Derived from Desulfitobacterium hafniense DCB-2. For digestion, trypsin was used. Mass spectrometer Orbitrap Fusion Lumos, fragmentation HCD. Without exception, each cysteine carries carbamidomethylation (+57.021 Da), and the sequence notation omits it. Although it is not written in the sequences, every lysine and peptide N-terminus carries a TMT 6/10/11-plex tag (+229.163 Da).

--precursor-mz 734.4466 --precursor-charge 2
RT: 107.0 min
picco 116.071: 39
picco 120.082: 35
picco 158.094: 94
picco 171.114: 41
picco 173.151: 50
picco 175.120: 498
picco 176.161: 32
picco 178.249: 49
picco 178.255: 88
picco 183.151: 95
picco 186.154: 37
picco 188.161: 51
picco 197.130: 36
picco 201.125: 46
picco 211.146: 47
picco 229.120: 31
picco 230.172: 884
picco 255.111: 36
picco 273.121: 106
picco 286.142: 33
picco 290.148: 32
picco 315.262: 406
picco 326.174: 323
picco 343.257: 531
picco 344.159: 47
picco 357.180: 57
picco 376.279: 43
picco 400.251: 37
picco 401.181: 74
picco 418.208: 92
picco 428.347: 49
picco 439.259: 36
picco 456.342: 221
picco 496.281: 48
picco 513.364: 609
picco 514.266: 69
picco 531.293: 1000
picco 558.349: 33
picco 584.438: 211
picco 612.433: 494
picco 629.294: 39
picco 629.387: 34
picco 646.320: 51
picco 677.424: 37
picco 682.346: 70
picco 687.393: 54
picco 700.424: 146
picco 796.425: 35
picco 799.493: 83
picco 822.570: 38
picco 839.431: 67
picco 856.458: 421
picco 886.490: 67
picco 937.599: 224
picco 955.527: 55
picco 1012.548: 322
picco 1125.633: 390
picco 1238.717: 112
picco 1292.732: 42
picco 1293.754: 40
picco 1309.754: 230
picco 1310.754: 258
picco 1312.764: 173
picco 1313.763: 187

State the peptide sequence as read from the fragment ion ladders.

The precursor sits at m/z 734.4466 with charge 2+, so the neutral mass is 1466.879 Da.

Beginning at water plus a proton (19.018), read the y ions from the C-terminus:
y1 175.120: +156.102 = R
y2 290.148: +115.028 = D
y 418.208: +128.060 = a gap that could be Q, or A + G
y 531.293: +113.085 = L/I
y 646.320: +115.027 = D
y 856.458: +210.138 = a gap that could be L/I + P
y 955.527: +99.069 = V
y 1012.548: +57.021 = G
y 1125.633: +113.085 = L/I
Last y -> MH+ (whole peptide): 342.25 = L/I with the terminal +229.16

b series from the N-terminal end, starting value H+ (1.007):
b1 343.257: +342.250 = L/I with the terminal +229.16
b2 456.342: +113.085 = L/I
b3 513.364: +57.022 = G
b4 612.433: +99.069 = V
b6 822.570: +210.137 = a gap that could be L/I + P
b7 937.599: +115.029 = D

Sequence with mass gaps: LLGV<210.137>DL<128.060>DR. Leu and Ile weigh the same, so both are written L.

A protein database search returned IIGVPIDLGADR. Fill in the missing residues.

210.137 Da is PI, whose residues add up to 210.137.
128.060 Da is GA, whose residues add up to 128.059.
Total: 1466.866 Da calculated, 1466.879 Da from the precursor.

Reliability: 99%
Fragment matches: y_5+ at 531.293, cleaved tag at 230.172, b_3+ at 513.364, b_1+ at 343.257, y_1+ at 175.120, b_4+ at 612.433, y_8+ at 856.458, a_1+ at 315.262, y_11+ at 1125.633, internal PID at 326.174, y_10+ at 1012.548, b_7+ at 937.599, b_2+ at 456.342, a_4+ at 584.438, y_2-NH3+ at 273.121, internal PI-CO at 183.151, y_1-NH3+ at 158.094, y_4+ at 418.208, y_4-NH3+ at 401.181, y_5-NH3+ at 514.266, y_8-NH3+ at 839.431, internal DLGA at 357.180, y_9+ at 955.527, y_6+ at 646.320, a_2+ at 428.347, internal PIDLG at 496.281, internal PI at 211.146, y_3-NH3+ at 344.159, internal ID-CO at 201.125, internal IG at 171.114, y_6-NH3+ at 629.294, b_6+ at 822.570, internal PIDL at 439.259, internal VP at 197.130, internal DLG at 286.142, y_2+ at 290.148, internal ID at 229.120